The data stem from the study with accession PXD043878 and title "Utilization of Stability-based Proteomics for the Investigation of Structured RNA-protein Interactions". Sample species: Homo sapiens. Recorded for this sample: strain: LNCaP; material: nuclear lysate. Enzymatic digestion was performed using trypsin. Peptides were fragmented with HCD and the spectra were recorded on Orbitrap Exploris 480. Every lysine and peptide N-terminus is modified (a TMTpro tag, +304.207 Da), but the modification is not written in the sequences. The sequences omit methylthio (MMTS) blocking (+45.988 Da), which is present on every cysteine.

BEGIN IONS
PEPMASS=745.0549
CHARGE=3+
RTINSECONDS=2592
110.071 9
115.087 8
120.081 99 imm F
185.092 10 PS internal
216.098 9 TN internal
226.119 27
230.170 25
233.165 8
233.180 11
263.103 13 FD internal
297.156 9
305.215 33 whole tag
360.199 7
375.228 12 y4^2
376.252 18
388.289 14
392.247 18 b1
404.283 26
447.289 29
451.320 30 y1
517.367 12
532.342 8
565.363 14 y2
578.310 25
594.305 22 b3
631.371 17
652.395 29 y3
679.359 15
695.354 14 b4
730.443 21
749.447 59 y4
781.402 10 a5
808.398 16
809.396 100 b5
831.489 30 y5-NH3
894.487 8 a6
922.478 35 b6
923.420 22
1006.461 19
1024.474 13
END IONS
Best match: SSDTNIFDSNVPSNK, high
Modifications: only the fixed ones
Elemental formula: C83[13C]14H155N21[15N]4O34
Precursor error: -4.1 ppm
Bonds covered: 9 of 14
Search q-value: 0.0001
Source protein: Zinc finger CCCH domain-containing protein 14 (ZC3H14, Q6PJT7)
Stretches of unproven order: S2-D3, F7-V11